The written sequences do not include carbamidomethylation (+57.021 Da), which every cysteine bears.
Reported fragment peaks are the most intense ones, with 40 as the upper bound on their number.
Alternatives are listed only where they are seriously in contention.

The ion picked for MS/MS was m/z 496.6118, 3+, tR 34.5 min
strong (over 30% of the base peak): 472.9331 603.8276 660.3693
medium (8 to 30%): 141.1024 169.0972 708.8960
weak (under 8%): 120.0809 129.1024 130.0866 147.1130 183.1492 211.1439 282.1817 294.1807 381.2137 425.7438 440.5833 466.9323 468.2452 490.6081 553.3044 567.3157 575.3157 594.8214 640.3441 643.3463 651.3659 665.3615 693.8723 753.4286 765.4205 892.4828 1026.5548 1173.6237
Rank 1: APLGTRPLDVSSFK
Match confidence: 0.99
Formula: C67H110N18O20; Theoretical neutral mass: 1486.8144 Da; Error: -0.5 ppm; Explained intensity: 95%; Cleavages seen: 10 of 13; Stretches of unproven order: T5-R6, P7-D9
Fragment assignments: y1 147.11, y2 294.18, y3 381.21, y4 468.25, y5 567.32, y8 892.48, y10²⁺ 575.32, y11²⁺ 603.83, y12²⁺ 660.37, y12³⁺ 440.58, y13²⁺ 708.90, y13³⁺ 472.93, b2 169.10, b3 282.18, y1-H2O 129.10, y1-NH3 130.09, y11-H2O²⁺ 594.82, y12-H2O²⁺ 651.37, a2 141.10, precursor-H2O³⁺ 490.61, internal PL-CO 183.15, internal PL 211.14, imm. F 120.08

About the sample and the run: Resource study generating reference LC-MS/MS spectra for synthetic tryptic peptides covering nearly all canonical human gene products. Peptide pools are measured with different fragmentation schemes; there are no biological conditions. Experimental condition: run type: standard. For these spectra the fragmentation method was HCD. Origin: chemical peptide synthesis.